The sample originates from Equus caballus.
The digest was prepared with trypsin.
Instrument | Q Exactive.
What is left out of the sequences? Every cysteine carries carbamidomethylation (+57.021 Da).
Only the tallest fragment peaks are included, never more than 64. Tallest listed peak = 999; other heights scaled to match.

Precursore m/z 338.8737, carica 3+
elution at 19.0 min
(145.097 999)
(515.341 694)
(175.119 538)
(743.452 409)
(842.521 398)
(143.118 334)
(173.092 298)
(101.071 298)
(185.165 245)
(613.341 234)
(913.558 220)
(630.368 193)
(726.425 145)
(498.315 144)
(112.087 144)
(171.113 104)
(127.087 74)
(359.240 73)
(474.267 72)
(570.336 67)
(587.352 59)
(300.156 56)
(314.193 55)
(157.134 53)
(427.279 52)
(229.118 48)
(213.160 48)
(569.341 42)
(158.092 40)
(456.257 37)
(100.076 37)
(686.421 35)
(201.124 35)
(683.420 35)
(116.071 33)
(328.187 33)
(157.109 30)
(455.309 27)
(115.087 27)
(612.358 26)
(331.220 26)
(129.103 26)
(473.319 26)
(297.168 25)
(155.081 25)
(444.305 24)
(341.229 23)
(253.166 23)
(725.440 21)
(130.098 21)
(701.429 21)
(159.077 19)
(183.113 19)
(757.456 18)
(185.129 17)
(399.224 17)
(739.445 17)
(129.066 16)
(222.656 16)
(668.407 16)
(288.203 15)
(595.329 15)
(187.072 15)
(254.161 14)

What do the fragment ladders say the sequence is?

The precursor is at m/z 338.8737, its charge is 3+, and its neutral mass is 1013.599 Da.

Beginning at water plus a proton (19.018), read the y ions from the C-terminus:
y1 175.119: +156.101 = R
y2 331.220: +156.101 = R
y3 444.305: +113.085 = L/I
y4 515.341: +71.036 = A
y5 630.368: +115.027 = D
y6 743.452: +113.084 = L/I
y7 842.521: +99.069 = V
y8 913.558: +71.037 = A
Remaining mass between the last y ion and MH+: 101.05 = T

Sequence matched: TAVLDAIRR (theoretical mass 1013.598 Da). Caveat: nothing in these steps tells L from I.

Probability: 0.99
Marked peaks:
145.097: a2
515.341: y4
175.119: y1
743.452: y6
842.521: y7
143.118: internal AV-CO
173.092: b2
185.165: internal VL-CO
613.341: y5-NH3
913.558: y8
630.368: y5
726.425: y6-NH3
498.315: y4-NH3
112.087: immonium R-NH3
171.113: internal AV
300.156: internal LDA
314.193: y2-NH3
157.134: internal AI-CO
427.279: y3-NH3
229.118: internal LD
213.160: internal VL
158.092: y1-NH3
456.257: internal DAIR
201.124: internal LD-CO
328.187: internal VLD
157.109: y1-H2O
612.358: y5-H2O
331.220: y2
155.081: b2-H2O
444.305: y3
341.229: internal AIR
725.440: y6-H2O
159.077: internal DA-CO
185.129: internal AI
399.224: internal AVLD
222.656: y3++
187.072: internal DA